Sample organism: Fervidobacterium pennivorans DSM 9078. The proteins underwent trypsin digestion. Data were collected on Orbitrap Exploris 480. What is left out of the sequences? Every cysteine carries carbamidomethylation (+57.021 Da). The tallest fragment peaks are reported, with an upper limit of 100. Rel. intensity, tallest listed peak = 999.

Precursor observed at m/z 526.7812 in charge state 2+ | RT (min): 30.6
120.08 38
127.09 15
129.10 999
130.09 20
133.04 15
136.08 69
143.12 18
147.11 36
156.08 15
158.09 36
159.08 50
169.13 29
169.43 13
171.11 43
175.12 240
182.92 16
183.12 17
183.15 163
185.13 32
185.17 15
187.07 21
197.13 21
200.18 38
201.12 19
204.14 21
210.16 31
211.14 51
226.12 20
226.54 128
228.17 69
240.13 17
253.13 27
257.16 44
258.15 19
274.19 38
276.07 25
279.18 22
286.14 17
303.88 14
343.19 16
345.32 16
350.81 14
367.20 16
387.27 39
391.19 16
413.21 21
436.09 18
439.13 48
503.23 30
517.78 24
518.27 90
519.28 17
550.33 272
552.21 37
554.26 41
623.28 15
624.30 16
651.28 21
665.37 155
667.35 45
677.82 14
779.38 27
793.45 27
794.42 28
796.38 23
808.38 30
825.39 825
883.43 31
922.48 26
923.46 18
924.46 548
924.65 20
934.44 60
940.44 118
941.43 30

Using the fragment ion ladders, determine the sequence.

For the precursor at m/z 526.7812 in charge state 2+, the neutral mass is 1051.548 Da.

Beginning at water plus a proton (19.018), read the y ions from the C-terminus:
y1 175.12: +156.10 = R
y2 274.19: +99.07 = V
y3 387.27: +113.08 = L/I
y4 550.33: +163.06 = Y
y5 665.37: +115.04 = D
y6 825.39: +160.02 = C(+57.02)
y7 924.46: +99.07 = V
The gap from the last y ion to the whole peptide (MH+) is 128.10, which corresponds to K

b series, read from the N-terminus, starting from a proton (1.007):
b2 228.17: +227.16 = a mass that would fit K + V
b4 503.23: +275.06 = a mass that would fit C(+57.02) + D
b6 779.38: +276.15 = a mass that would fit L/I + Y
Whole peptide (MH+, less water) minus the last b ion: 255.16 = a mass that would fit R + V

The peptide comes out as KVCDYLVR, calculated mass 1051.548 Da. The mass differences alone cannot distinguish L from I.

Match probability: 0.99
Peak labels: 175.12: y1; 274.19: y2; 387.27: y3; 550.33: y4; 665.37: y5; 825.39: y6; 924.46: y7; 228.17: b2; 503.23: b4; 779.38: b6; 158.09: y1-17; 257.16: y2-17; 210.16: b2-18; 211.14: b2-17; 200.18: a2; 517.78: p-18^2; 518.27: p-17^2; 276.07: CD internal; 439.13: CDY internal; 552.21: CDYL internal; 133.04: imm. C(cam); 136.08: imm. Y